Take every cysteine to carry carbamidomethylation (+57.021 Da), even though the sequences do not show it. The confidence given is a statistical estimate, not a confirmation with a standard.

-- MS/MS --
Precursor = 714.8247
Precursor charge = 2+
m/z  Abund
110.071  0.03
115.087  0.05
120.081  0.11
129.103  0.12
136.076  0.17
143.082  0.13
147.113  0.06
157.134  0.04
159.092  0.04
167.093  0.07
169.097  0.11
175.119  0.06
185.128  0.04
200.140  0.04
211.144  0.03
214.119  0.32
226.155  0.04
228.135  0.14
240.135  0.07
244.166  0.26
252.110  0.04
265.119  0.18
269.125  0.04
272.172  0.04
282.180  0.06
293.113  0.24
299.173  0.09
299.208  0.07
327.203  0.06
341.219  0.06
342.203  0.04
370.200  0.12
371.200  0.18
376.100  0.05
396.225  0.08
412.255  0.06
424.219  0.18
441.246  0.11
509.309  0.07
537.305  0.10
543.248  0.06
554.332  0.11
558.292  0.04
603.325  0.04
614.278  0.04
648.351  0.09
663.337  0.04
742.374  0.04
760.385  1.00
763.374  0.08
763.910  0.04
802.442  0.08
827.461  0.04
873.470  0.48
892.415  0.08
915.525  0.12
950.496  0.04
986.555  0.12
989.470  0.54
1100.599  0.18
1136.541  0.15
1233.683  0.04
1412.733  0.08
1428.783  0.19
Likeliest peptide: YEFPEDYVNPR [very strong]
Modified residues: none | Molecular formula: C66H89N15O21 | Monoisotopic mass: 1427.6357 Da | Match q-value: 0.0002 | Protein's organism: Trypanosoma brucei | Stretches of unproven order: Y1-E2, Y7-N9
Interpreted peaks: 989.470: y8, 293.113: b2, 265.119: a2, 136.076: imm(Y), 1136.541: y9, 120.081: imm(F), 648.351: y5, 763.374: y6, 892.415: y7, 175.119: y1, 272.172: y2

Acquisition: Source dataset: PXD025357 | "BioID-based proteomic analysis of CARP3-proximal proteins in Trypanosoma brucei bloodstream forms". Material from Trypanosoma brucei was analysed. Sample conditions: material: cells; time: bloodstream form. Digestion of the proteins employed trypsin. Acquisition instrument: Q Exactive. The peak lists were processed by MaxQuant, which moves fragments of known charge to their 1+ m/z.